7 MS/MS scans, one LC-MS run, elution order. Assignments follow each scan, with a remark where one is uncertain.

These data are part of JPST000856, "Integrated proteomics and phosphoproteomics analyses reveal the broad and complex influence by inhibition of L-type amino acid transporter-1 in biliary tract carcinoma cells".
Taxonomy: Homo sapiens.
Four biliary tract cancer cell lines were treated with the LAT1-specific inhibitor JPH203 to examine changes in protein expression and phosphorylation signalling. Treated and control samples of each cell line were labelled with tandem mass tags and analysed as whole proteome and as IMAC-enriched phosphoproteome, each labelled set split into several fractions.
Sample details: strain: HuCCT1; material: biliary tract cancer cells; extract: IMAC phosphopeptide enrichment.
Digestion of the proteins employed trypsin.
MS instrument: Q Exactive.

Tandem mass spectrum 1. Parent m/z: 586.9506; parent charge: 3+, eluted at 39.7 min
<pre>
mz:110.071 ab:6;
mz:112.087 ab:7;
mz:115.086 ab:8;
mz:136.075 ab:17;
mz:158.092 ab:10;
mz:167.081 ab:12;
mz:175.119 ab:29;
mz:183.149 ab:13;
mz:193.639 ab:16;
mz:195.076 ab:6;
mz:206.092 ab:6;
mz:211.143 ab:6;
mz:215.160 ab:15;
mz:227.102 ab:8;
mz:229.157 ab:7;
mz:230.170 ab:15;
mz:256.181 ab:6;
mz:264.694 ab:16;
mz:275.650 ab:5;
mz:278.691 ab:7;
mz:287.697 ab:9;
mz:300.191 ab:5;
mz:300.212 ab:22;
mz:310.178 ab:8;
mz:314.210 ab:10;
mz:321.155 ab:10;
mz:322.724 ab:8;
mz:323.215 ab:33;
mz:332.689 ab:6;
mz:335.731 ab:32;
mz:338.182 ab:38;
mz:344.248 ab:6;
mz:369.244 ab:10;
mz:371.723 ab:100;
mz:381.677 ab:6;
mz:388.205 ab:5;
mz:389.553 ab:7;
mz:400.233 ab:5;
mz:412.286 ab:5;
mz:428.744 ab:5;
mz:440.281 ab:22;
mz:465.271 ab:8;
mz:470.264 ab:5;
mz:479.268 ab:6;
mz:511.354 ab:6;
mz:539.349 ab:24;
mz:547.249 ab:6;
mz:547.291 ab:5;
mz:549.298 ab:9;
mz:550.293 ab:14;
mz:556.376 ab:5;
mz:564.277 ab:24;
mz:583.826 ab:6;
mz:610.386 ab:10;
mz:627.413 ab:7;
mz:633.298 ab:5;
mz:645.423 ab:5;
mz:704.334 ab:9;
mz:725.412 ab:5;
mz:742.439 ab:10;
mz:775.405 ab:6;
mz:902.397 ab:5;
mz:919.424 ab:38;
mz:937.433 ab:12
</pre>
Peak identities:
- y1, 175.12
- y2, 338.18
- y4, 564.28
- b1 2+, 193.64
- b2 2+, 229.16
- b3, 556.38
- b3 2+, 278.69
- b4, 627.41
- b4 2+, 314.21
- b5, 742.44
- b5 2+, 371.72
- b6 2+, 400.23
- b7 2+, 428.74
- y1-NH3, 158.09
- y2-NH3, 321.16
- y4-NH3, 547.25
- y5-H2O, 633.30
- y6-H2O, 704.33
- y9-H3PO4, 919.42
- b2-NH3, 440.28
- b3-NH3, 539.35
- b4-NH3, 610.39
- b5-NH3, 725.41
- b8-H3PO4 2+, 470.26
- b10-H3PO4 2+, 549.30
- int PE, 227.10
- immonium R-NH3, 112.09
- immonium Y, 136.08
- intact tag, 230.17
Putative IDs:
* [TMT6plex]-RAVAN[Deamidated]GGT[Phospho]ASPEYR (fairly confident)
Monoisotopic mass: 1757.8301 Da
Organism: Homo sapiens

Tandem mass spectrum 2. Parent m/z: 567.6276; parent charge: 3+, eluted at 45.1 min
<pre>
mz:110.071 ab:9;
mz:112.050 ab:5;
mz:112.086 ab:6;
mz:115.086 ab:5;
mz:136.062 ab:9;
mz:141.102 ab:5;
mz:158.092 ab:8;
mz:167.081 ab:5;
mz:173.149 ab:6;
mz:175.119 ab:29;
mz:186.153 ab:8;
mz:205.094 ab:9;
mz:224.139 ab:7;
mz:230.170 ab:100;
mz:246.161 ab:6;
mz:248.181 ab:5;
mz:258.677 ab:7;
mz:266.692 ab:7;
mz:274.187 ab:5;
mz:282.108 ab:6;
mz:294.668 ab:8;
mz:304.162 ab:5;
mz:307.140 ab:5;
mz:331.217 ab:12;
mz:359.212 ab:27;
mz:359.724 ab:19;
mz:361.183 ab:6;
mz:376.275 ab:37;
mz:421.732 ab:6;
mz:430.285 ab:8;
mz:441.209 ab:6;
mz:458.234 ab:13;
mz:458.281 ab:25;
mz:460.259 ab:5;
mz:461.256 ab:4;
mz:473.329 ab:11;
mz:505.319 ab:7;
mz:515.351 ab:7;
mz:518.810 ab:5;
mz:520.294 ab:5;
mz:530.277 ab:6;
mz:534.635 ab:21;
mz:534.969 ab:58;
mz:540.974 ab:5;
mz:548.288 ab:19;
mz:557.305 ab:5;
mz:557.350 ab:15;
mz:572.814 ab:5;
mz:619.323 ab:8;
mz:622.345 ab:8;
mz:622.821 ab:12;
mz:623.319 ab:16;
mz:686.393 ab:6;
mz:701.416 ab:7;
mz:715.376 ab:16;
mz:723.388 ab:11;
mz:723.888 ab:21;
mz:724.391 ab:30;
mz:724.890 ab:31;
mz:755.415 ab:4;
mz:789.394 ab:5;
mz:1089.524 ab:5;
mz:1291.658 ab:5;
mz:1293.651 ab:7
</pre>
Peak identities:
- y1, 376.28
- y2 2+, 266.69
- y3 2+, 331.22
- y4 2+, 359.72
- b1, 359.21
- b2, 458.28
- b3, 557.35
- b4, 686.39
- y2-NH3, 515.35
- y4-NH3, 701.42
- y8-H3PO4 2+, 572.81
- y9-H3PO4 2+, 622.35
- b5-H3PO4, 755.42
- a2, 430.29
- parent-H3PO4 3+, 534.64
- immonium R-NH3, 112.09
- intact tag, 230.17
- parent-H3PO4 3+ iso1, 534.97
Putative IDs:
* [TMT6plex]-EVVES[Phospho]EGERK[TMT6plex] picked at isotope +1 (confident)
Monoisotopic mass: 1698.8595 Da
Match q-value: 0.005
Organism: Homo sapiens

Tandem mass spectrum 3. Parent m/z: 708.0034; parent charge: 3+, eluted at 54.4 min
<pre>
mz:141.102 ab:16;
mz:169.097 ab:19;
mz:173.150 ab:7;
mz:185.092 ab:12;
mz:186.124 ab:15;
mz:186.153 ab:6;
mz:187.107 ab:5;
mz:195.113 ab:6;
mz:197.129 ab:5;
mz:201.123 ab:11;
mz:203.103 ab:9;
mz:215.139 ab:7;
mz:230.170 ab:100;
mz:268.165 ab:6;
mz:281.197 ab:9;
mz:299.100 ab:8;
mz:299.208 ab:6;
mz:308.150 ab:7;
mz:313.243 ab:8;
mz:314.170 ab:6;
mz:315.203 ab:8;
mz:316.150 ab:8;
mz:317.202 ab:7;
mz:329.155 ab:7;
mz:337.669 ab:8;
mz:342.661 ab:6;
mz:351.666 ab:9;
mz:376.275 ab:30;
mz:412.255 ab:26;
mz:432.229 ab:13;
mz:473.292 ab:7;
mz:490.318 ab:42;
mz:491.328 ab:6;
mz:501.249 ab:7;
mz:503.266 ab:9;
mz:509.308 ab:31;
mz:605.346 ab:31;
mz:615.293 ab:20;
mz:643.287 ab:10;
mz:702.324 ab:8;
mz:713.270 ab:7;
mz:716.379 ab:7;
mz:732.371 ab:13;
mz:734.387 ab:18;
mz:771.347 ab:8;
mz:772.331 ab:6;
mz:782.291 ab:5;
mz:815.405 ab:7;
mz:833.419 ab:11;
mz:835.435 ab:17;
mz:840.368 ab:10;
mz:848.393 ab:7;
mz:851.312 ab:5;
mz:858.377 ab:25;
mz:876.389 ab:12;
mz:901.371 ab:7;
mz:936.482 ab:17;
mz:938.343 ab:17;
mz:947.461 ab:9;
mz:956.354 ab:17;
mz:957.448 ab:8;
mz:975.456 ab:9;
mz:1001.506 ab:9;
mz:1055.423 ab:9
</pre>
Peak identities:
- y1, 376.28
- y2, 490.32
- y3, 605.35
- y4, 734.39
- y5, 835.44
- y6, 936.48
- b1, 317.20
- b2, 432.23
- y2-NH3, 473.29
- y4-H2O, 716.38
- b3-H2O, 501.25
- b4-H2O, 615.29
- b5-H2O, 782.29
- b7-H3PO4, 876.39
- b7-H2O, 956.35
- b8-H3PO4, 975.46
- b8-H2O, 1055.42
- parent-NH3 3+, 702.32
- intact tag, 230.17
Putative IDs:
* [TMT6plex]-SN[Deamidated]SNS[Phospho]SSVITTEDNK[TMT6plex] (fairly confident)
Monoisotopic mass: 2120.9880 Da
Organism: Homo sapiens

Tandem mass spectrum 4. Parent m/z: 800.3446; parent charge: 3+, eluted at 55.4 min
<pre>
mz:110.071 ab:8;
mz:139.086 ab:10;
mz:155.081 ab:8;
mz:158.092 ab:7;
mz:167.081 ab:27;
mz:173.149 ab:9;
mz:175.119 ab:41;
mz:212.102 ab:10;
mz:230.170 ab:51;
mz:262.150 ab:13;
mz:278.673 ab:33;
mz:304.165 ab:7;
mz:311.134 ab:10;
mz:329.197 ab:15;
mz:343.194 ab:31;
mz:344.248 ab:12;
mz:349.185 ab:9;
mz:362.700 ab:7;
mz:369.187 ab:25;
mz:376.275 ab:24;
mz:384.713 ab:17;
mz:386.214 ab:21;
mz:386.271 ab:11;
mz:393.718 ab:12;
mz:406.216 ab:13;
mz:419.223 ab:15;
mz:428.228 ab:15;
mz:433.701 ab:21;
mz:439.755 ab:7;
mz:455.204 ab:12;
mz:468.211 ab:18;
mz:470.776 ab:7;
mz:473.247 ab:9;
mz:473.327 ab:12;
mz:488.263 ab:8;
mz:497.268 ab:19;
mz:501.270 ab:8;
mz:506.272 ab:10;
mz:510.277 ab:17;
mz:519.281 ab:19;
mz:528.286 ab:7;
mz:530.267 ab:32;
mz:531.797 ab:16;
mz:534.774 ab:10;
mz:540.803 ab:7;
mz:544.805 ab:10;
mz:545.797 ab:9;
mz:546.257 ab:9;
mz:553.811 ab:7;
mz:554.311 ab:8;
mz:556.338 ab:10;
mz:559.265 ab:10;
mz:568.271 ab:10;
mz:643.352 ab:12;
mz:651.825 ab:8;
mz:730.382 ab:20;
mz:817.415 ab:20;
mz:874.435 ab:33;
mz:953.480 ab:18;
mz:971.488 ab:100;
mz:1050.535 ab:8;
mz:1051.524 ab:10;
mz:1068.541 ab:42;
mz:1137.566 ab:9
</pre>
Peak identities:
- y1, 175.12
- y3, 386.21
- y4, 473.25
- y5, 530.27
- y6, 643.35
- y7, 730.38
- y8, 817.42
- y9, 874.44
- y10, 971.49
- y11, 1068.54
- y11 2+, 534.77
- b1, 386.27
- y1-NH3, 158.09
- y3-NH3, 369.19
- y10-H2O, 953.48
- y11-H2O, 1050.54
- y11-NH3, 1051.52
- y12-H3PO4, 1137.57
- b3-H3PO4, 556.34
- b3-H3PO4 2+, 278.67
- b4-H3PO4 2+, 343.19
- b5-H3PO4 2+, 433.70
- int PG, 155.08
- int PN, 212.10
- intact tag, 230.17
Putative IDs:
* [TMT6plex]-RTS[Phospho]ET[Phospho]SIS[Phospho]PPGSSIGSPNR (tentative)
* [TMT6plex]-RTS[Phospho]ETS[Phospho]IS[Phospho]PPGSSIGSPNR (doubtful)
* [TMT6plex]-RT[Phospho]SET[Phospho]SIS[Phospho]PPGSSIGSPNR (doubtful)
* [TMT6plex]-RT[Phospho]SETS[Phospho]IS[Phospho]PPGSSIGSPNR (doubtful)
Organism: Homo sapiens

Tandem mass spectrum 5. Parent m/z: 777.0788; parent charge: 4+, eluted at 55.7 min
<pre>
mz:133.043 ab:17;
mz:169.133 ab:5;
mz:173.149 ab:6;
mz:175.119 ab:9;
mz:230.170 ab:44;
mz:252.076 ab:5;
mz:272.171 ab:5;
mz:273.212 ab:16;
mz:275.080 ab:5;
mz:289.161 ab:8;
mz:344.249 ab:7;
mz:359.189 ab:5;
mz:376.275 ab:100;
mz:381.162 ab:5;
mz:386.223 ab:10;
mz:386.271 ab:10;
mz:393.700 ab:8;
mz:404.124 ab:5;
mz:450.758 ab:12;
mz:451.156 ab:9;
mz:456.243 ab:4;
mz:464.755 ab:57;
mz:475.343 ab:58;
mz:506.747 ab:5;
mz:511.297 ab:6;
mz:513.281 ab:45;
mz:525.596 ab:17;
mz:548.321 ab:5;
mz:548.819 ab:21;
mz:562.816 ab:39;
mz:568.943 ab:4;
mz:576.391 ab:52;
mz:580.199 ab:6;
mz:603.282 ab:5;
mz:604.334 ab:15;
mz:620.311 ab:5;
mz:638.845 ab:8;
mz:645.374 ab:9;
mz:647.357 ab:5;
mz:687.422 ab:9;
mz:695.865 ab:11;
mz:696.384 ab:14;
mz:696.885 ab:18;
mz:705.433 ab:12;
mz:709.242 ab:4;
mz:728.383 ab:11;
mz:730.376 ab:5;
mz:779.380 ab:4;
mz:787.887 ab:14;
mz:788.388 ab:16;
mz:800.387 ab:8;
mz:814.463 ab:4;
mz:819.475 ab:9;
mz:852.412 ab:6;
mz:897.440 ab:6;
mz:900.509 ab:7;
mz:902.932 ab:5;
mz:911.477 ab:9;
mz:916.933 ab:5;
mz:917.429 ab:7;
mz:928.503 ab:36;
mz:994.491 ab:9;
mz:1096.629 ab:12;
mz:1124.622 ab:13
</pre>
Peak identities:
- y1, 376.28
- y2, 475.34
- y3, 576.39
- y4, 705.43
- y5, 819.48
- b1, 386.27
- b5, 814.46
- b6, 928.50
- b6 2+, 464.76
- b7 2+, 513.28
- b8, 1124.62
- b8 2+, 562.82
- y4-H2O, 687.42
- b4-NH3, 696.38
- b6-NH3, 911.48
- b6-NH3 2+, 456.24
- b9-H3PO4 2+, 604.33
- a6, 900.51
- a8, 1096.63
- int C[Carbamidomethyl]N, 275.08
- int EC[Carbamidomethyl]N, 404.12
- immonium C(cam), 133.04
- intact tag, 230.17
Putative IDs:
* [TMT6plex]-RPTETNPVT[Phospho]S[Phospho]NS[Phospho]DEEC[Carbamidomethyl]NETVK[TMT6plex] (confident)
Monoisotopic mass: 3104.2854 Da
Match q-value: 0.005
Organism: Homo sapiens

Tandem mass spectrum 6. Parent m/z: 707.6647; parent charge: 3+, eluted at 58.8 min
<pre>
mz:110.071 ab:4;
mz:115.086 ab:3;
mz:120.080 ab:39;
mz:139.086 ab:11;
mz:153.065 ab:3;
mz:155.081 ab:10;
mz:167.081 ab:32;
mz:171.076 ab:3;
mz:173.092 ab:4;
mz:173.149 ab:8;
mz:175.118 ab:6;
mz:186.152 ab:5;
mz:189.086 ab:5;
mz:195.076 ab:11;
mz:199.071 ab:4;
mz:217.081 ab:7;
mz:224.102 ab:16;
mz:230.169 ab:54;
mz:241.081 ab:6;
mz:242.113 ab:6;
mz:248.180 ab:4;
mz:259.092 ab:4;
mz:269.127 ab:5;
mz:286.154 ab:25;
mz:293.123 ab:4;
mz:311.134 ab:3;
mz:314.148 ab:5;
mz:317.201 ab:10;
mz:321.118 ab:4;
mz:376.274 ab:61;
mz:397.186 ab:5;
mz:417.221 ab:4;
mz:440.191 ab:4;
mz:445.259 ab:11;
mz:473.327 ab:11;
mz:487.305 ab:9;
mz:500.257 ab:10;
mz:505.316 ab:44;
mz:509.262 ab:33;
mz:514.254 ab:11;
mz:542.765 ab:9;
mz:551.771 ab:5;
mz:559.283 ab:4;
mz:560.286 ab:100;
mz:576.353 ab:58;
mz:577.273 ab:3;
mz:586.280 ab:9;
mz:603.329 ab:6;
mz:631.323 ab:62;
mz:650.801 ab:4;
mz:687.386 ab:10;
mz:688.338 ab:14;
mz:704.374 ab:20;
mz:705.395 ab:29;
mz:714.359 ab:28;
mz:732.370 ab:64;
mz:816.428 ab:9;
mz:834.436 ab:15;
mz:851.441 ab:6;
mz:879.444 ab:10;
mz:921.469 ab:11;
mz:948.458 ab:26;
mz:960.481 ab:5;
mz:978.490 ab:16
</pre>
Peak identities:
- y1, 376.27
- y2, 505.32
- y3, 576.35
- y4, 705.40
- y5, 834.44
- b1, 317.20
- b2, 445.26
- b3, 560.29
- b4, 631.32
- b5, 732.37
- b6, 879.44
- y2-H2O, 487.31
- y4-H2O, 687.39
- y5-H2O, 816.43
- y7-H3PO4, 960.48
- b5-H2O, 714.36
- b7-H2O, 948.46
- a4, 603.33
- a5, 704.37
- a6, 851.44
- int PG, 155.08
- int AT, 173.09
- int SPG-H2O, 224.10
- int EQ[Deamidated]-H2O, 241.08
- int SPG, 242.11
- int EQ[Deamidated], 259.09
- immonium F, 120.08
- intact tag, 230.17
Putative IDs:
* [TMT6plex]-SQDATFSPGS[Phospho]EQ[Deamidated]AEK[TMT6plex] (fairly confident)
Monoisotopic mass: 2119.9717 Da
Organism: Homo sapiens

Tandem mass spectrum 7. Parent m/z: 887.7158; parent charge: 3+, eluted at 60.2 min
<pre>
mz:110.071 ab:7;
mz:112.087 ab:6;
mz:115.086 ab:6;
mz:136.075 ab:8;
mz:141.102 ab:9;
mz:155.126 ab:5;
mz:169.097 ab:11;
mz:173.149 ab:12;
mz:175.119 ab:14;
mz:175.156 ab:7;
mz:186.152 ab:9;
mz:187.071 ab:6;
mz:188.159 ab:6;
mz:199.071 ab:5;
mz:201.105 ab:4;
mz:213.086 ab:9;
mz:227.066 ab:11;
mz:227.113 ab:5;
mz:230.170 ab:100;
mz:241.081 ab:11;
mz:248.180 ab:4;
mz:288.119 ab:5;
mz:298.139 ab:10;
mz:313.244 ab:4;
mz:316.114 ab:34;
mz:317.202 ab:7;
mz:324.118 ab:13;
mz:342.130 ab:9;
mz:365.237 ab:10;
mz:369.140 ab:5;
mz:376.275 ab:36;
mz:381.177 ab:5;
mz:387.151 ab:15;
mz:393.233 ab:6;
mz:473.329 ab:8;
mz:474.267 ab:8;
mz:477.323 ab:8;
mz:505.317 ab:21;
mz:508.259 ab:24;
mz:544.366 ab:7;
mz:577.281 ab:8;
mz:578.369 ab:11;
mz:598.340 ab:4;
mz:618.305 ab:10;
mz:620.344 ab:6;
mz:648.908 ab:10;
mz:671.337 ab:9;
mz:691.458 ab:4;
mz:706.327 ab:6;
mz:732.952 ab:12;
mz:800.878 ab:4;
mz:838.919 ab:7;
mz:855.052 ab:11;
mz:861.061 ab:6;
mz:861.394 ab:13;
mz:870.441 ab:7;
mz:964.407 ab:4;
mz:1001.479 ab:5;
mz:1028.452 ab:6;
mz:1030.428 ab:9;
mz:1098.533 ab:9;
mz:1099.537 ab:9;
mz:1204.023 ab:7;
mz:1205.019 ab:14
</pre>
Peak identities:
- y1, 376.28
- y2, 505.32
- y3, 620.34
- y5, 870.44
- y6, 1001.48
- y7, 1098.53
- y9 2+, 671.34
- b1, 393.23
- b2, 508.26
- y15-H3PO4 2+, 1028.45
- b3-H3PO4, 577.28
- b4-H3PO4, 706.33
- b6-H3PO4, 964.41
- a1, 365.24
- parent-H3PO4 3+, 855.05
- immonium R-NH3, 112.09
- immonium Y, 136.08
- intact tag, 230.17
- y7 iso1, 1099.54
Putative IDs:
* [TMT6plex]-YDS[Phospho]EEEEESRPMSYDEK[TMT6plex] (confident)
Monoisotopic mass: 2660.1243 Da
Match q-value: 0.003
Organism: Homo sapiens